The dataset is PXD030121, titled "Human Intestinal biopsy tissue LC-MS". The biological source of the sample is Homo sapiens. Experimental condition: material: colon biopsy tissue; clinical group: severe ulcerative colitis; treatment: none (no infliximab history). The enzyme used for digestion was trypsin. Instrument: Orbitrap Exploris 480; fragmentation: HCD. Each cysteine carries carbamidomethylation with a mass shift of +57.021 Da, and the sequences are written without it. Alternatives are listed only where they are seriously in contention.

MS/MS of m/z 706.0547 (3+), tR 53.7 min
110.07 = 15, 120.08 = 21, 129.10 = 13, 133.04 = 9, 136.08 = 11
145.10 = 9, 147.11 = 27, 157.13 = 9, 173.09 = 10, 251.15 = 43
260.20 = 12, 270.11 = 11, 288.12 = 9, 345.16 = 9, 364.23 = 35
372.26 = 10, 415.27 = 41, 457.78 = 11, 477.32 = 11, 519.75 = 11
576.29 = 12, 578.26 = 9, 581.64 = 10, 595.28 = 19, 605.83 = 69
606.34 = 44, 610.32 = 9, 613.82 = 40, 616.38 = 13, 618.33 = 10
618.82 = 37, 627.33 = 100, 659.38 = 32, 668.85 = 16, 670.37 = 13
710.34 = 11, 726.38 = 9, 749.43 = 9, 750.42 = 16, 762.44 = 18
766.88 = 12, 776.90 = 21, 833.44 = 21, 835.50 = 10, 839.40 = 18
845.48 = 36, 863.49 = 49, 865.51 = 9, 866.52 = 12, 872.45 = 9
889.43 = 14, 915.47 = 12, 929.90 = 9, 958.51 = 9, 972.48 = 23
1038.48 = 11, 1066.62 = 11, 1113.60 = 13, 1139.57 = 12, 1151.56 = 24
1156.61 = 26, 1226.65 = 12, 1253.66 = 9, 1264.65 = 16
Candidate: LHIIEVGTPPTGNQPFPK(+43.01)K
Confidence in the match: 0.85
Mods: carbamylation on K18
Cleavages seen: 10 of 18
Order taken from the database: L1-H2, E5-G7, P10-T11, G12-Q14, P15-F16, P17-K18
Interpreted peaks:
110.07,imm(H)
120.08,imm(F)
129.10,y1-H2O
147.11,y1
251.15,b2
364.23,b3
415.27,y3
477.32,b4
595.28,int. PPTGNQ
618.33,y11-H2O^2
618.82,y11-NH3^2
627.33,y11^2
659.38,y5
668.85,y12-H2O^2
762.44,b7
835.50,a8
845.48,b8-H2O
863.49,b8
958.51,y8
1139.57,y10-NH3
1156.61,y10
1253.66,y11